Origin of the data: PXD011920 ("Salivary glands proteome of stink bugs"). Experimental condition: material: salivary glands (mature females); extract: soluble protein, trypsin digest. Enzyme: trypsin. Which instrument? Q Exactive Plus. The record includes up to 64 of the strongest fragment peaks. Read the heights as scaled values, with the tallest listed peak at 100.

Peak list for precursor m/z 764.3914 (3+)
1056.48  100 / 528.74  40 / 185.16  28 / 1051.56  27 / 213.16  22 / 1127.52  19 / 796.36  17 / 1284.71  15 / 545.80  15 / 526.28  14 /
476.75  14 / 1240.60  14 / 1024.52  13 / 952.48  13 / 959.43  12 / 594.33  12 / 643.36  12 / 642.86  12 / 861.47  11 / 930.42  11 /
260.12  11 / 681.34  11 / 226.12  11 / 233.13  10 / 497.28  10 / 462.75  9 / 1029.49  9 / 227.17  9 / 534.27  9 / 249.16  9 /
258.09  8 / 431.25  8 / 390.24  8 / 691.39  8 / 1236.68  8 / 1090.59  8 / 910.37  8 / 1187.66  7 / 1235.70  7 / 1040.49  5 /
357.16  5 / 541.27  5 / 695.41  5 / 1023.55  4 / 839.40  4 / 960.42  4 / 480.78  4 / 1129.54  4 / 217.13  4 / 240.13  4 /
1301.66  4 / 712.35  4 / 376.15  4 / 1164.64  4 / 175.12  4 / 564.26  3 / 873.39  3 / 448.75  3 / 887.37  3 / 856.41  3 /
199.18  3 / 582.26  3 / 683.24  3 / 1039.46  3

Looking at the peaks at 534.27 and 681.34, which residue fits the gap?
They sit 147.07 apart, and that matches phenylalanine (F) (residue mass 147.07).

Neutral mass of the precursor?
M = (m/z − 1.00728) × 3 = 2290.152 Da.

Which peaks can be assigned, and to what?
m/z 534.27: y4
m/z 681.34: y5 +F
m/z 796.36: y6 +D
m/z 959.43: y7 +Y
m/z 1056.48: y8 +P
m/z 528.74: y8^2+
m/z 1127.52: y9 +A
m/z 564.26: y9^2+
m/z 1240.60: y10 +L
m/z 213.16: b2 +LV
m/z 695.41: b6
m/z 952.48: b8 +PC[Carbamidomethyl]
m/z 476.75: b8^2+
m/z 1051.56: b9 +V
m/z 526.28: b9^2+
m/z 1164.64: b10 +L
m/z 1235.70: b11 +A
m/z 1039.46: y8-17
m/z 185.16: a2
m/z 226.12: internal PQ
m/z 258.09: internal PC[Carbamidomethyl]
m/z 357.16: internal PC[Carbamidomethyl]V
m/z 376.15: internal PYD

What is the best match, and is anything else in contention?
1. LVEKPQPC[Carbamidomethyl]VLAPYDFC[Carbamidomethyl]NIK (confidence 0.99)

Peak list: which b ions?
b2, b6, b8, b9, b10 and b11.

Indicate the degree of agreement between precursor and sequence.
The calculated m/z equals 764.3903; accordingly, the error equals +1.5 ppm.

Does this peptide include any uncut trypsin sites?
None were missed.